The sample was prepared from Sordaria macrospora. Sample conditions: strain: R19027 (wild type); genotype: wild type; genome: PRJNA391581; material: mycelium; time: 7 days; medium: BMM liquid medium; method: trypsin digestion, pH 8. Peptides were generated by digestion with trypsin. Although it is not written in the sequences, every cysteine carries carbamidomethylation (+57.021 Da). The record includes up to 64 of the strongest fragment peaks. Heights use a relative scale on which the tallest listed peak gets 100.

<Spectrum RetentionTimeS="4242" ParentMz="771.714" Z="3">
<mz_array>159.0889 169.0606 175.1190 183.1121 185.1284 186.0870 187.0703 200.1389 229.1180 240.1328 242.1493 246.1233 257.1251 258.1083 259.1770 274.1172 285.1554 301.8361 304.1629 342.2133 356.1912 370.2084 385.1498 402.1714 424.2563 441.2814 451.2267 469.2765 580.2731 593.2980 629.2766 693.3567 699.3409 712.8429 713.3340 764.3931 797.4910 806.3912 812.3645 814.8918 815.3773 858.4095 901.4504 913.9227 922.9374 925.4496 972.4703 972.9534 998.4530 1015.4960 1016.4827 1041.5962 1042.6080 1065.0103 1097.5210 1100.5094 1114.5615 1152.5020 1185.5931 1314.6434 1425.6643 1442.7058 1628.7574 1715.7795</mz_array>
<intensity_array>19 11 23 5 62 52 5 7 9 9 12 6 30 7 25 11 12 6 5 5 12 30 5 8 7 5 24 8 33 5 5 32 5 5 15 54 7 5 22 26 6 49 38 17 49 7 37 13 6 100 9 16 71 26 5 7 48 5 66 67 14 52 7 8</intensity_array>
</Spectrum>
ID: LAGQVESWQEAVNHAIEFER, 99%
Modifications: none; Chemical formula: C102H153N29O33; Matched intensity: 79%; Bond coverage: 18 of 19; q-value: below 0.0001; Residues whose order the peaks leave open: L1-A2
Labelled peaks: 159.0889: imm. W, 175.1190: y1, 185.1284: b2, 186.0870: internal GQ, 229.1180: internal VE, 242.1493: b3, 246.1233: internal SW-CO, 257.1251: internal AGQ, 258.1083: internal QE, 274.1172: internal SW, 285.1554: internal GQV, 304.1629: y2, 342.2133: a4, 356.1912: internal AGQV, 370.2084: b4, 441.2814: a5, 451.2267: y3, 469.2765: b5, 580.2731: y4, 593.2980: y10^2+, 693.3567: y5, 712.8429: y12-H2O^2+, 713.3340: y12-NH3^2+, 764.3931: y6, 814.8918: y13^2+, 858.4095: y14^2+, 901.4504: y7, 913.9227: y15-H2O^2+, 922.9374: y15^2+, 972.4703: y16^2+, 1015.4960: y8, 1065.0103: y18^2+, 1114.5615: y9, 1185.5931: y10, 1314.6434: y11, 1425.6643: y12-NH3, 1442.7058: y12